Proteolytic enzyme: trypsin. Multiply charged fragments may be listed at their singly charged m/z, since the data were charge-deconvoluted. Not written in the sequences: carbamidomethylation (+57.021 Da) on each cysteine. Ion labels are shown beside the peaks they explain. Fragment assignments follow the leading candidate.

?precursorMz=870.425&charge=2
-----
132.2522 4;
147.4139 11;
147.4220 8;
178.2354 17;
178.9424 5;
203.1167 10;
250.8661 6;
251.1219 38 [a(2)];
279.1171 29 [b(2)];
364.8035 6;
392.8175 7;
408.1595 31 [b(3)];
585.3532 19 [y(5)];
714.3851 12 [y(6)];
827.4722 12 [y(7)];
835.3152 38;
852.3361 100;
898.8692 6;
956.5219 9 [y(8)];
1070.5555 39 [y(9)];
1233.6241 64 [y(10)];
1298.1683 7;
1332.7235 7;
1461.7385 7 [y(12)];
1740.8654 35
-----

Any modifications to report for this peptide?
No.

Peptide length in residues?
Length: 14 residues.

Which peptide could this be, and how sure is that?
FMEVYNEIEANRPK [0.99]

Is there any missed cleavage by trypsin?
No missed cleavages.